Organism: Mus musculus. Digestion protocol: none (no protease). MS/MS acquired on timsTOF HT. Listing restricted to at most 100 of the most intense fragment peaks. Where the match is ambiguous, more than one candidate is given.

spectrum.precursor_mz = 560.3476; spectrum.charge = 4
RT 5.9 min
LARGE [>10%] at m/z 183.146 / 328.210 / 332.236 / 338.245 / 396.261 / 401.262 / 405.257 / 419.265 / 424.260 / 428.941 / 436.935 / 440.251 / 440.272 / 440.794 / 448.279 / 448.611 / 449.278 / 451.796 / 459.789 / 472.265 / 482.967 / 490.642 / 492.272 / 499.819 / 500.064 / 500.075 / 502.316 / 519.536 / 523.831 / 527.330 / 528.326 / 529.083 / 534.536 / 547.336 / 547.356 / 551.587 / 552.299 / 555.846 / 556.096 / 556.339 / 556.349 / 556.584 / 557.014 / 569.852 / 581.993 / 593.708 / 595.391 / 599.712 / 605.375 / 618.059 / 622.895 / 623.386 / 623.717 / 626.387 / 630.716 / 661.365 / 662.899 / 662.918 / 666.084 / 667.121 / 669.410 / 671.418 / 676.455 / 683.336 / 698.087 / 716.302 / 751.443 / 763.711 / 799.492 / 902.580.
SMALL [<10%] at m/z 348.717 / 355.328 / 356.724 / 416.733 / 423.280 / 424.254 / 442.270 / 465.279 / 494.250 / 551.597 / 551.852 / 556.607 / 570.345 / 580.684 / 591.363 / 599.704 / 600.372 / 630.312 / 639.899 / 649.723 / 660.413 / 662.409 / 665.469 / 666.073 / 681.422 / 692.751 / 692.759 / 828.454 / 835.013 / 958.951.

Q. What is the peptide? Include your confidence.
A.
- ELKAKAAGKGPLATGGIKKSGKK | 99%

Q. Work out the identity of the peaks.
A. prec-NH3 4+ (556.096), y14 2+ (671.418), b9-H2O 2+ (440.272), prec-NH3 4+ isotope (556.349), prec-H2O 4+ (555.846), y5 (547.356), y21 3+ (666.084), b22 3+ (698.087), y18 3+ (557.014), y13 3+ (428.941), y17 2+ (799.492), y21 4+ (499.819), y20 3+ (623.386), b9 2+ (449.278), y4 (419.265), y9 (902.580), y9 2+ (451.796), internal KGPL (396.261), y14-NH3 2+ (662.899), y10 2+ (502.316), y15 3+ (490.642), b8-H2O (751.443), internal PLATG (440.251), b7 2+ (356.724), b15 3+ (465.279), y8 2+ (423.280), b4 (442.270), y14-H2O 2+ (662.409), b4-H2O (424.254), y19 3+ (599.704), y18 2+ (835.013)